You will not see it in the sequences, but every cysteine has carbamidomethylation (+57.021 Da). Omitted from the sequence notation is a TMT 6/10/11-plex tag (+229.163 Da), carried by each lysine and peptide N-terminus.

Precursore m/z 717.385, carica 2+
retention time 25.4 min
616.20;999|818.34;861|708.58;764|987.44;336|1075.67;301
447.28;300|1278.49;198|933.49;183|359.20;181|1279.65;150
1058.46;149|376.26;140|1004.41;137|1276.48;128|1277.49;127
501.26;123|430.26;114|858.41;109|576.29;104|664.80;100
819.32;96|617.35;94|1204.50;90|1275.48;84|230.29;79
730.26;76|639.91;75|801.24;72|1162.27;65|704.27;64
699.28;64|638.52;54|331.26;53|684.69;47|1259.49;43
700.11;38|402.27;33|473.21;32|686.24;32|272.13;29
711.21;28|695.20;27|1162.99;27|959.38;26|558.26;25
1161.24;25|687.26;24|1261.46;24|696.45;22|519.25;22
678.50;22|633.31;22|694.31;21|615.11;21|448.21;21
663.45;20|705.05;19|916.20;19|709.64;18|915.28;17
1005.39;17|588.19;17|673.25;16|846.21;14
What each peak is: 376.26 [y1 +K]; 447.28 [y2 +A]; 576.29 [y3 +E]; 704.27 [y4 +Q]; 818.34 [y5 +N]; 933.49 [y6 +D]; 1004.41 [y7 +A]; 1075.67 [y8 +A]; 359.20 [b1 +E]; 430.26 [b2 +A]; 501.26 [b3 +A]; 616.20 [b4 +D]; 730.26 [b5 +N]; 858.41 [b6 +Q]; 987.44 [b7 +E]; 1058.46 [b8 +A]; 558.26 [y3-H2O]; 331.26 [a1]; 402.27 [a2]; 473.21 [a3]; 959.38 [a7]; 708.58 [prec-H2O 2+]; 448.21 [y2 isotope]; 617.35 [b4 isotope]; 819.32 [y5 isotope]; 1005.39 [y7 isotope]
Suggested sequence: EAADNQEAK (99%)
Modifications: only the fixed ones | Calculated monoisotopic mass: 1432.7564 Da | Bond coverage: 8 of 8 | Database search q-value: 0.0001 | Protein match: SPARC-like protein 1 (Sparcl1, P70663) | Residues: 387-395

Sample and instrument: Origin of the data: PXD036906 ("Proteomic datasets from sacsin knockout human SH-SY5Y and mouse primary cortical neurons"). Organism: Mus musculus. Digested with trypsin. Acquired with CID fragmentation. Low-resolution MS/MS; allow 0.5 m/z on fragment masses.